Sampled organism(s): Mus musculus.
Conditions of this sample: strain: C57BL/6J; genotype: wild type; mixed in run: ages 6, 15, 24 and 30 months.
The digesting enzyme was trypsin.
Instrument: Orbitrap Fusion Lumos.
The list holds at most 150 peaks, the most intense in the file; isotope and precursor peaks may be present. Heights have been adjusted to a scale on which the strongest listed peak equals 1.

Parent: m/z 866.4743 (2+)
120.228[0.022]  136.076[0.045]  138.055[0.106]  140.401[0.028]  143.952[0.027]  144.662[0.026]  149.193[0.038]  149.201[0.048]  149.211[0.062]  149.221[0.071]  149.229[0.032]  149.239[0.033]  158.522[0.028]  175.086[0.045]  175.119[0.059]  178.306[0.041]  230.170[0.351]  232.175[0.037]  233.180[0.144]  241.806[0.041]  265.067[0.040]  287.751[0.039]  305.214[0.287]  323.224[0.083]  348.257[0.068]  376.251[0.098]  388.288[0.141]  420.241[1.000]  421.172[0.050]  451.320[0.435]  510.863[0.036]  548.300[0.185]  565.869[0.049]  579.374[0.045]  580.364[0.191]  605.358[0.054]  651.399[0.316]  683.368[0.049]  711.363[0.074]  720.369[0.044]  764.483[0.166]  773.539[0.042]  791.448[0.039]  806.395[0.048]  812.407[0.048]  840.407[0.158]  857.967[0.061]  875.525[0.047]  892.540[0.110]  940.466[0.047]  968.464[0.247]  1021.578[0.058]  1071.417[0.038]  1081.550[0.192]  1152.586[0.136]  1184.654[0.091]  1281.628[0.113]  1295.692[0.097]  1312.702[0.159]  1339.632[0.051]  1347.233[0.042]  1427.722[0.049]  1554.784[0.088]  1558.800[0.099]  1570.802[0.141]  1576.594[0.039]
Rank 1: [TMTpro]-N[Deamidated]QYEQLAEK[TMTpro]
Confidence: 0.99
Also possible: none found
Mods: a TMTpro tag on the N-terminus, deamidation on N1 and a TMTpro tag on K9 | Calculated mass: 1730.9336 Da | Precursor mass error: +0.3 ppm | Source protein: Keratin, type I cytoskeletal 10 (Krt10, P02535) | Species: Mus musculus | Precursor neutral mass: 1730.934 Da
Annotated peaks: immonium Y at 136.08, tag ion at 305.21, b1 at 420.24, internal QYE at 421.17, y1 at 451.32, b2 at 548.30, y2 at 580.36, y3 at 651.40, a3 at 683.37, b3 at 711.36, y4 at 764.48, a4 at 812.41, b4 at 840.41, precursor-NH3 2+ at 857.97, y5 at 892.54, a5 at 940.47, b5 at 968.46, y6 at 1021.58, b6 at 1081.55, b7 at 1152.59, y7 at 1184.65, b8 at 1281.63, y8 at 1312.70